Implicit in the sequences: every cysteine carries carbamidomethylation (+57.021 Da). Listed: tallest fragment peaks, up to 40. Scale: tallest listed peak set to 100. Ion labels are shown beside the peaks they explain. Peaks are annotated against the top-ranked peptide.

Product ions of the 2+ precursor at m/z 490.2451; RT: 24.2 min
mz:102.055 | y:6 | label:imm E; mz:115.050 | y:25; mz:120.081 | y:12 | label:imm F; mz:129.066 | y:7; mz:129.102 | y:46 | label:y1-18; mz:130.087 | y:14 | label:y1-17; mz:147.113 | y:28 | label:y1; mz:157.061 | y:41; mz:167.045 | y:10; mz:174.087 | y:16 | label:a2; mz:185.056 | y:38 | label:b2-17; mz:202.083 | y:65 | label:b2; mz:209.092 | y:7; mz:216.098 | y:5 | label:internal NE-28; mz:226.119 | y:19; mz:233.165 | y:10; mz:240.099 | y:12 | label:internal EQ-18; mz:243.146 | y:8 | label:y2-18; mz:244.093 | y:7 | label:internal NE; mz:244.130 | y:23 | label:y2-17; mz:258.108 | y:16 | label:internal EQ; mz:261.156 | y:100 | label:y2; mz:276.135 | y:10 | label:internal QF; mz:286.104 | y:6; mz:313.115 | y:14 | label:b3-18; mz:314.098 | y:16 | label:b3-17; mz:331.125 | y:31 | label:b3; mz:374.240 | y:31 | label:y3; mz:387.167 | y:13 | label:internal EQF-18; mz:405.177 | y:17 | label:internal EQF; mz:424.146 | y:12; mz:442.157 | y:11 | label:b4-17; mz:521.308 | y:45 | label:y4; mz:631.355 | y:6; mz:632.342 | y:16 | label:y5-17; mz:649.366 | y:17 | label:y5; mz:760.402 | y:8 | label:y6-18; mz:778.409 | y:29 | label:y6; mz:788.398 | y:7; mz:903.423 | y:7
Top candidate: SNEQFINK, probability 99%
PTMs: none
Formula: C42H66N12O15
Theoretical neutral mass: 978.4771 Da
Share of listed intensity explained: 81%
Bond coverage: 6 of 7
Protein match: Merozoite surface protein MSA180 (PF3D7_1014100, Q8IJQ4)
Residues: 1226-1233

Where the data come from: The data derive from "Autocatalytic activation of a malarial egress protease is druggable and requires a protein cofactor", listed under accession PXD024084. Biological source: Plasmodium falciparum 3D7. The sample: material: schizonts (in human erythrocytes); extract: anti-HA immunoprecipitate, SDS-PAGE gel band; fraction: gel band I. Digested with trypsin. The spectra come from Orbitrap Fusion Lumos, and fragmentation was by HCD.